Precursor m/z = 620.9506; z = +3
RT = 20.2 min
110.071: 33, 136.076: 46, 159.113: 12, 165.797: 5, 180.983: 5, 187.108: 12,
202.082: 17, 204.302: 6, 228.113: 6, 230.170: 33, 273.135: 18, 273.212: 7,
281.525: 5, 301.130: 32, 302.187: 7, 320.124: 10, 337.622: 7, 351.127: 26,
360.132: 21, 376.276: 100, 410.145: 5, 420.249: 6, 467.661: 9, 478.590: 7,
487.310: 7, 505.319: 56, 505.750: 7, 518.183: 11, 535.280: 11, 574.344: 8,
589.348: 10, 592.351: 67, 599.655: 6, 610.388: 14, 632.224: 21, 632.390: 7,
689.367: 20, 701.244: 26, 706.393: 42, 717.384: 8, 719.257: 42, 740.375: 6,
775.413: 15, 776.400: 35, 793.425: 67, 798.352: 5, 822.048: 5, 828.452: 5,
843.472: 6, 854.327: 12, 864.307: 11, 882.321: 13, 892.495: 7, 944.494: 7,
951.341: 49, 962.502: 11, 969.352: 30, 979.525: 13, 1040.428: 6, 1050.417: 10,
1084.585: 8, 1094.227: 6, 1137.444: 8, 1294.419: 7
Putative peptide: HYGC[+57.0215]NSYSVSNSEK[+229.1629]
Match probability: 99%
PTMs: carbamidomethylation on C4 and a TMT 6/10/11-plex tag on K14
Error: -0.6 ppm
Cleavages seen: 11 of 13
Precursor neutral mass: 1859.830 Da
Peak annotations: 110.071 -> H immonium, 136.076 -> Y immonium, 159.113 -> int SV-28, 187.108 -> int SV, 202.082 -> int NS, 230.170 -> intact tag, 273.135 -> a2, 301.130 -> b2, 351.127 -> b6-18(2+), 360.132 -> b6(2+), 376.276 -> y1, 487.310 -> y2-18, 505.319 -> y2, 518.183 -> b4, 574.344 -> y3-18, 592.351 -> y3, 632.224 -> b5, 689.367 -> y4-17, 701.244 -> b6-18, 706.393 -> y4, 719.257 -> b6, 775.413 -> y5-18, 776.400 -> y5-17, 793.425 -> y5, 854.327 -> a7, 864.307 -> b7-18, 882.321 -> b7, 892.495 -> y6, 951.341 -> b8-18, 962.502 -> y7-17, 969.352 -> b8, 979.525 -> y7, 1050.417 -> b9-18, 1137.444 -> b10-18

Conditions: The material is from Felis catus. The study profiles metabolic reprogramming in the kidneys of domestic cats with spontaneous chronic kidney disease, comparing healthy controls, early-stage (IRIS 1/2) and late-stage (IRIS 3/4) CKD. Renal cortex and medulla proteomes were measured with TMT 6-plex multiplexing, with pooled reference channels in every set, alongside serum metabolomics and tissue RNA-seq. Conditions of this sample: material: kidney medulla. Protease: trypsin. Recorded on Orbitrap Fusion Lumos.